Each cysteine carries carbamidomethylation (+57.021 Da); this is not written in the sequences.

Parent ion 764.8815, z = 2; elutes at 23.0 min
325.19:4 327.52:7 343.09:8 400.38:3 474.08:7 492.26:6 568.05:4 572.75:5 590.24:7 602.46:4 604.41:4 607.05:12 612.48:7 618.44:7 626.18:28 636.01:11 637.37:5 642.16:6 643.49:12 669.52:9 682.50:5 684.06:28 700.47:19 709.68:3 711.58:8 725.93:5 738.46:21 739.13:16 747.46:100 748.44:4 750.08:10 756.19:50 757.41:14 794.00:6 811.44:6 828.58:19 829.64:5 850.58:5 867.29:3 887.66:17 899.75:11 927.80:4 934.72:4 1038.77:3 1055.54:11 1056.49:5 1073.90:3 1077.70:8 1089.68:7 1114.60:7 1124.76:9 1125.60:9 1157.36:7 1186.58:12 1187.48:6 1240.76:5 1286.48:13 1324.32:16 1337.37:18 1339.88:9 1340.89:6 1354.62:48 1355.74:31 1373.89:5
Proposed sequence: RGEGQNGEVKSPDR
How sure: 98%
Mods: none
Chemical formula: C60H101N23O24
Calculated monoisotopic mass: 1527.7390 Da
Bond coverage: 5 of 13
Observed mass: 1527.748 Da
Peak annotations:
| m/z | ion |
|---|---|
| 325.19 | b(3)-H2O |
| 343.09 | b(3) |
| 602.46 | y(5) |
| 642.16 | b(6) |
| 756.19 | prec-H2O++ |
| 811.44 | b(8)-NH3 |
| 887.66 | y(8) |
| 1055.54 | b(10) |
| 1056.49 | b(10) M+1 |
| 1114.60 | a(11) |
| 1125.60 | b(11)-NH3 |
| 1186.58 | y(11) |
| 1187.48 | y(11) M+1 |
| 1354.62 | b(13) |
| 1355.74 | b(13) M+1 |

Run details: Enzymatic digestion was performed using trypsin. Fragmentation by CID; spectra measured on LTQ Orbitrap. Low-resolution MS/MS; allow 0.5 m/z on fragment masses.